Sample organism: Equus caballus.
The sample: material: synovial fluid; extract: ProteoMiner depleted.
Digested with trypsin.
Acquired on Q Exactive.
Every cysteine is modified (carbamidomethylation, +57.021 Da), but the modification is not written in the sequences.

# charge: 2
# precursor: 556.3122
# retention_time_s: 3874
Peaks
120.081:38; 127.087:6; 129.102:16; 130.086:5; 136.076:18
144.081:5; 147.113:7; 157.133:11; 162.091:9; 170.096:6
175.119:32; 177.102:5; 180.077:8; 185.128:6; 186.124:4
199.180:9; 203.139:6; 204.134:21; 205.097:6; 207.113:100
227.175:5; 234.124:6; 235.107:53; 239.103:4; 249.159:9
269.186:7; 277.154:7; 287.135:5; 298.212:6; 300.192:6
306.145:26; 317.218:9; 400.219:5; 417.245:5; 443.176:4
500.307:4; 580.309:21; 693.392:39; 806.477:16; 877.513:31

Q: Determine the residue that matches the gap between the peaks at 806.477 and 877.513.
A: The gap comes to 71.036. The residue that fits is alanine (A), residue mass 71.037.

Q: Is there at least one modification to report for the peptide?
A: No, none to report.

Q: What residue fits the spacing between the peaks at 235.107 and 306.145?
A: Gap: 71.038 | Match: alanine (A) | Residue mass: 71.037

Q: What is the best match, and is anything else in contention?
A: SFAILYLER (99%)

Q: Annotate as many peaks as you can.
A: 120.081 immonium F; 136.076 immonium Y; 157.133 int AI-CO; 175.119 y1; 185.128 int AI; 199.180 int IL-CO; 207.113 a2; 227.175 int IL; 235.107 b2; 249.159 int LY-CO; 277.154 int LY; 287.135 y2-NH3; 298.212 int AIL; 306.145 b3; 400.219 y3-NH3; 417.245 y3; 580.309 y4; 693.392 y5; 806.477 y6; 877.513 y7

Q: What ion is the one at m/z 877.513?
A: Ion y7 is the peak at m/z 877.513: the last 7 residues (AILYLER), charge 1+.